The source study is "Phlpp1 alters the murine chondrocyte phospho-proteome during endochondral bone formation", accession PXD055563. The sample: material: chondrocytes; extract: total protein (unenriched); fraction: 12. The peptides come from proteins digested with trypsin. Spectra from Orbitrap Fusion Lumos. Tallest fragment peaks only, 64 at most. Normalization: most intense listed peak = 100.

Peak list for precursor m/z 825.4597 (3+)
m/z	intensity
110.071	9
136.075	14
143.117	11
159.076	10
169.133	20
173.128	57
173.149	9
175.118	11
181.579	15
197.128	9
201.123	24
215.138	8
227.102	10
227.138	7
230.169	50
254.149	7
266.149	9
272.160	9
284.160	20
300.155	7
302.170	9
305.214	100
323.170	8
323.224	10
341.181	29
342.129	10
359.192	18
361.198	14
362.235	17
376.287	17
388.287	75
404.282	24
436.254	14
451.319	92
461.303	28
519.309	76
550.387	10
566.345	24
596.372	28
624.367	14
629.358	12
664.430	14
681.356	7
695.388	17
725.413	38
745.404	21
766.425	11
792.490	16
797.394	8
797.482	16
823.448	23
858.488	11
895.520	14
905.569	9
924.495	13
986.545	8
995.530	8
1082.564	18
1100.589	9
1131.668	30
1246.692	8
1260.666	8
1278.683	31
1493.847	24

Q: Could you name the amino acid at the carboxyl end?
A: That is lysine (K).

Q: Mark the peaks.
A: 136.075: Y immonium, 173.128: a2, 201.123: b2, 254.149: internal LTG-18, 272.160: internal LTG, 284.160: b3-18, 300.155: internal GIE, 302.170: b3, 305.214: intact tag, 341.181: b4-18, 359.192: b4, 451.319: y1, 566.345: y2, 695.388: y3, 725.413: internal EYK(+304.21), 766.425: y4, 792.490: internal YK(+304.21)PV, 823.448: y5, 924.495: y6, 995.530: y7, 1082.564: y8, 1260.666: y10-18, 1278.683: y10

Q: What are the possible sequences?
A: SLTGIEYK(+304.21)PVSATGAEDK(+304.21)
Conf.: firm, 99%
Runners-up: none in contention

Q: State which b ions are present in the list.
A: b2, b3 and b4.

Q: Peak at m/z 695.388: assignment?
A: The peak at m/z 695.388 is assigned to y3, which represents the last 3 residues (EDK), charge 1+.

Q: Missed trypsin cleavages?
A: Count: 0.

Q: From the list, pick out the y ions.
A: y1, y2, y3, y4, y5, y6, y7, y8 and y10.